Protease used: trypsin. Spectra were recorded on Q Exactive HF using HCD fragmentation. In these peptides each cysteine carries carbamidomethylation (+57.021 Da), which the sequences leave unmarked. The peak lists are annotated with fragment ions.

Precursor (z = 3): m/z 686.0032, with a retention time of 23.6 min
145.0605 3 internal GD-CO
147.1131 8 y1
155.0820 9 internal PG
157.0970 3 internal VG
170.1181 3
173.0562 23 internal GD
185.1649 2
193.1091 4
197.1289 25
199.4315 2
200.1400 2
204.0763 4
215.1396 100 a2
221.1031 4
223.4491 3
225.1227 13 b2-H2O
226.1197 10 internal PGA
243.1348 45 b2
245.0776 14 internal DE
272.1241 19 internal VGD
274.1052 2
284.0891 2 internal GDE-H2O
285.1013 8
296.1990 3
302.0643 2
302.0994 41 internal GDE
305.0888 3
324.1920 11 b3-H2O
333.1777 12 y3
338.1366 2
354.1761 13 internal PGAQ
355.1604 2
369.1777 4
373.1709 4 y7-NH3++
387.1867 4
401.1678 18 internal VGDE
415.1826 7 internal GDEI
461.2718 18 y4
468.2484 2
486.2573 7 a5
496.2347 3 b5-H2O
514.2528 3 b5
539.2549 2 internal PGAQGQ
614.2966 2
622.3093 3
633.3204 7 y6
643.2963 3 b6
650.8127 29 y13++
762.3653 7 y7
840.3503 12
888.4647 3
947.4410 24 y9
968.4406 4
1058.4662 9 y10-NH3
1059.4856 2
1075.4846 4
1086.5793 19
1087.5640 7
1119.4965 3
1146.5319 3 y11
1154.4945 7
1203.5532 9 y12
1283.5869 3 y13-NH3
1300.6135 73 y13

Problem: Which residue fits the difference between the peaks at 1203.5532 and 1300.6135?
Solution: The observed gap, 97.0603, agrees with the residue mass of proline (P), 97.0528.

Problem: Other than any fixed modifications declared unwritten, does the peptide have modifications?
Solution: None.

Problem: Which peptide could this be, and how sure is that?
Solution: ELVGDEIPGAQGQEGDKGEK, 99%

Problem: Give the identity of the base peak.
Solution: The m/z 215.1396 peak is a2, meaning the first 2 residues (EL), charge 1+, minus CO.